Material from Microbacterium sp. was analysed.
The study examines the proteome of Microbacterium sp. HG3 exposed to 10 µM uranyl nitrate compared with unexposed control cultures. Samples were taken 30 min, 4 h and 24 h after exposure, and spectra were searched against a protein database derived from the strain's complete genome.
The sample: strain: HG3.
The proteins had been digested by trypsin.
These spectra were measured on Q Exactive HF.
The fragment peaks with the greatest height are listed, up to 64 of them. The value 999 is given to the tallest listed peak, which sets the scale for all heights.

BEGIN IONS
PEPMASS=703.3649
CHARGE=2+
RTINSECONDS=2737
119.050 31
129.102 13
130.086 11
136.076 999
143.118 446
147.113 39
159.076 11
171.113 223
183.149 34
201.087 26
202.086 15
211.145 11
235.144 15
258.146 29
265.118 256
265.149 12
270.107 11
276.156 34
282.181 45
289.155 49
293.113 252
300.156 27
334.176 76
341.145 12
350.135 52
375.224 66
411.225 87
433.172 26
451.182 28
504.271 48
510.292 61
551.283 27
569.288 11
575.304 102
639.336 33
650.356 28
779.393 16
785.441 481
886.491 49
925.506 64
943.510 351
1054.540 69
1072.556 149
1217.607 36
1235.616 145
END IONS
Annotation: y1-H2O at 129.102 | y1-NH3 at 130.086 | imm. Y at 136.076 | a2 at 143.118 | y1 at 147.113 | GT internal at 159.076 | b2 at 171.113 | PI-CO internal at 183.149 | AE internal at 201.087 | PI internal at 211.145 | y2-H2O at 258.146 | YE-CO internal at 265.118 | y2 at 276.156 | PIA internal at 282.181 | YE internal at 293.113 | AEV internal at 300.156 | b3 at 334.176 | YEG internal at 350.135 | y3 at 375.224 | PIAE internal at 411.225 | YEGT internal at 451.182 | y4 at 504.271 | PIAEV internal at 510.292 | y5 at 575.304 | PIAEVE internal at 639.336 | y7 at 785.441 | y8 at 886.491 | y9-H2O at 925.506 | y9 at 943.510 | y10-H2O at 1054.540 | y10 at 1072.556 | y11-H2O at 1217.607 | y11 at 1235.616
Top candidate: AVYEGTPIAEVEK (99%)
Precursor error: +1.1 ppm | Bonds covered: 10 of 12 | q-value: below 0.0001 | Neutral mass: 1404.715 Da | Stretches of unproven order: A1-V2, P7-I8